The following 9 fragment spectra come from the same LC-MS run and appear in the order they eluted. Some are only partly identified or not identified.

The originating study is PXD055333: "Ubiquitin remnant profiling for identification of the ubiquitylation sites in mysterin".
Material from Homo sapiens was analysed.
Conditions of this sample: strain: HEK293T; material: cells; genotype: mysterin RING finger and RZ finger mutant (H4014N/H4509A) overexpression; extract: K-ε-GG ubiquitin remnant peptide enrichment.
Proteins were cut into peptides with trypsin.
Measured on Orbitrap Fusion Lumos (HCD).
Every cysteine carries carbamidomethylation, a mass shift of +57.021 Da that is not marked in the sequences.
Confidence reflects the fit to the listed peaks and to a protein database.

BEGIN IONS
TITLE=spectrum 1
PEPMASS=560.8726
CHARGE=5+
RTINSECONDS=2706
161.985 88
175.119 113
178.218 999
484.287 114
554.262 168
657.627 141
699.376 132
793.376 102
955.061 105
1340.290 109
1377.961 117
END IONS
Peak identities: 175.119 (y1 +R), 793.376 (y6), 484.287 (b4), 699.376 (b6 +TN)
Peptide call: IRDVTNNQEK(+114.04)HFYTFTNEHHR
ID confidence: 60%
Other candidates: none of these (confidence 40%)
Precursor neutral mass: 2799.327 Da

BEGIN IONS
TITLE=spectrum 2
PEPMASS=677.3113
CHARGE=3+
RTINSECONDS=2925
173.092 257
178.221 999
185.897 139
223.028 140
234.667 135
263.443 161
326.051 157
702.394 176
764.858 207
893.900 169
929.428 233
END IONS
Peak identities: 764.858 (y11 2+), 893.900 (y13 2+ +EE), 929.428 (y14 2+ +A), 173.092 (b2 +AT)
Peptide call: ATAEEMTK(+114.04)YHSDEYIK
ID confidence: 45%
Other candidates: ATAEEMTKYHSDEYIK(+114.04) (confidence 15%); none of these (confidence 40%)
Too few site-determining ions to place the modification firmly.
Precursor neutral mass: 2028.912 Da

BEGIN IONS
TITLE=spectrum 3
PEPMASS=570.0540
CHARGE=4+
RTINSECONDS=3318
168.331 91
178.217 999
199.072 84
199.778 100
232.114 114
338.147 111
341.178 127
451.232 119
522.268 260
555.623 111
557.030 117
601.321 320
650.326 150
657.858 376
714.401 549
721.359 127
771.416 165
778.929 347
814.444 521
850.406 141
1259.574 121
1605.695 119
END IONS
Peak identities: 601.321 (y8 2+), 657.858 (y9 2+ +L), 714.401 (y10 2+ +L), 778.929 (y11 2+ +E), 814.444 (y12 2+ +A), 338.147 (b3 +EHA), 451.232 (b4 +L), 522.268 (b5 +A), 650.326 (b6 +Q), 721.359 (b7 +A), 850.406 (b8 +E)
Peptide call: EHALAQAELLK(+114.04)RQEELER
ID confidence: 90%
Other candidates: none
Elemental formula: C96H161N31O33
Mass error: -0.2 ppm
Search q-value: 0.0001
Precursor neutral mass: 2276.187 Da

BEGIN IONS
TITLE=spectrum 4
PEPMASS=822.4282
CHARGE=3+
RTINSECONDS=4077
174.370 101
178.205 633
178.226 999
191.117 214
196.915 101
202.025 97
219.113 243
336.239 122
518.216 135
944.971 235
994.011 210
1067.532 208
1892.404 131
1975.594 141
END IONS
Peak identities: 994.011 (y17 2+), 1067.532 (y18 2+ +F), 219.113 (b2 +AF), 191.117 (a2)
Peptide call: AFLFVNK(+114.04)GLNTDELGQKEEAK
ID confidence: 25%
Other candidates: AFLFVNKGLNTDELGQK(+114.04)EEAK (confidence 25%); AFLFVNKGLNTDELGQKEEAK(+114.04) (confidence 5%); none of these (confidence 45%)
Too few site-determining ions to place the modification firmly.
Precursor neutral mass: 2464.263 Da

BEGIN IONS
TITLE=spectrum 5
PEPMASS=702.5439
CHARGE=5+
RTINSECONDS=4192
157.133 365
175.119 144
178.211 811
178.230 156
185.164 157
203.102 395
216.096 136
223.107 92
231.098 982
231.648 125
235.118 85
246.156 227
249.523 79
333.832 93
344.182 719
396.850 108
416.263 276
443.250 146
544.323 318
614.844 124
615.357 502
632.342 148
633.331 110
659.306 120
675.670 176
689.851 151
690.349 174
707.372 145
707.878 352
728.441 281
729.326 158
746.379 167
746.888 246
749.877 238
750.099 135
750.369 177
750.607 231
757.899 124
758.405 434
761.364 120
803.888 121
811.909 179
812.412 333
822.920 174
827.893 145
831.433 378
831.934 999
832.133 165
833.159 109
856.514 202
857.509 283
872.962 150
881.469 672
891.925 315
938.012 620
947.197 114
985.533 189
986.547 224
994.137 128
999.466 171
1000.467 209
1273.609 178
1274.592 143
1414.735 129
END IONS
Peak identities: 175.119 (y1 +R), 632.342 (y10 2+), 689.851 (y11 2+ +D), 746.379 (y12 2+ +I), 811.909 (y13 2+ +M), 891.925 (y14 2+ +C), 675.670 (y15 3+ +K(+114.04)), 1273.609 (y19 2+), 999.466 (y23 3+), 831.433 (b8-NH3), 1000.467 (b16-H2O 2+), 157.133 (a2), 690.349 (y11 2+ isotope), 812.412 (y13 2+ isotope)
Peptide call: ALTNLPHTDFTLCK(+114.04)CMIDQAHQEERPIR
ID confidence: 90%
Other candidates: none
Elemental formula: C148H238N46O47S3
Mass error: +0.6 ppm
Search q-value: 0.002
Precursor neutral mass: 3507.683 Da

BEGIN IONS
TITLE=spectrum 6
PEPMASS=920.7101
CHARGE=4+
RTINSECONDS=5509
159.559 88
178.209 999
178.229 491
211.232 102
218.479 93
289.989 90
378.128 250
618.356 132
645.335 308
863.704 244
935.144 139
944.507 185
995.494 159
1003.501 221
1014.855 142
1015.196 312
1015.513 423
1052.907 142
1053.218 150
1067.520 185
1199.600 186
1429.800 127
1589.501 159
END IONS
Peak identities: 645.335 (y5), 1067.520 (y9), 1003.501 (y18 2+), 1014.855 (y25 3+), 378.128 (b3 +DDF), 1015.196 (y25 3+ isotope)
Peptide call: DDFFIK(+114.04)IETWHKPDLGTLENVHGLDPNTWK
ID confidence: 35%
Other candidates: DDFFIKIETWHK(+114.04)PDLGTLENVHGLDPNTWK (confidence 25%); none of these (confidence 40%)
Too few site-determining ions to place the modification firmly.
Precursor neutral mass: 3678.811 Da

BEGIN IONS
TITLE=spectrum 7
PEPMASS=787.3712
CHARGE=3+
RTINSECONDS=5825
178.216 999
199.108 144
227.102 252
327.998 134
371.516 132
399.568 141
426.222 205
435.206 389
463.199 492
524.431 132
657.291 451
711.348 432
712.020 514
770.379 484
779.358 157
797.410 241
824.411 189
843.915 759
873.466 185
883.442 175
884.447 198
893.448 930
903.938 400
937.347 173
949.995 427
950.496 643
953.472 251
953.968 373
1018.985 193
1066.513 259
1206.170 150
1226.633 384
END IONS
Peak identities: 426.222 (y4), 657.291 (y6 +CA), 770.379 (y7 +L), 883.442 (y8 +I), 1226.633 (y10 +TK(+114.04)), 903.938 (y14 2+), 953.472 (y15 2+ +V), 1066.513 (y17 2+ +PE), 711.348 (y17 3+), 884.447 (y8 isotope), 953.968 (y15 2+ isotope)
Peptide call: (+42.01)-ADPEVCCFITK(+114.04)ILCAHGGR
ID confidence: 90%
Other candidates: none
Elemental formula: C99H158N30O31S3
Mass error: +2.0 ppm
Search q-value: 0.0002
Precursor neutral mass: 2359.092 Da

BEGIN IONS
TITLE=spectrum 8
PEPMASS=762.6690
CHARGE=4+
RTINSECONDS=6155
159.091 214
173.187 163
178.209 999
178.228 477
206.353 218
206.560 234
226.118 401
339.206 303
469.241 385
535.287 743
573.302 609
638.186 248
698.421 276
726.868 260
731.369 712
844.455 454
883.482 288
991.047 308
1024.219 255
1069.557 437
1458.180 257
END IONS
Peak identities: 573.302 (y5), 731.369 (y7 +SA), 844.455 (y8 +I), 1069.557 (y10 +PQ), 535.287 (y10 2+), 883.482 (b8), 339.206 (int PQI)
Peptide call: NADKVLELMNK(+114.04)LLSPVVPQISAPQSNK
ID confidence: 40%
Other candidates: NADK(+114.04)VLELMNKLLSPVVPQISAPQSNK (confidence 20%); none of these (confidence 40%)
Too few site-determining ions to place the modification firmly.
Precursor neutral mass: 3046.647 Da

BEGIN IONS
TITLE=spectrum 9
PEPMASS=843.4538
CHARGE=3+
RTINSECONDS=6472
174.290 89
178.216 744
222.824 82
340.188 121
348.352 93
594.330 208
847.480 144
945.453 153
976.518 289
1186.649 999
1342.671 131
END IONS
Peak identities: 847.480 (y7), 976.518 (y8 +E), 1186.649 (y10 +PL), 945.453 (b7), 340.188 (int PLE)
Peptide call: LSEIMEK(+114.04)GQLVPLETVLDMLR
ID confidence: 60%
Other candidates: none of these (confidence 40%)
Precursor neutral mass: 2527.340 Da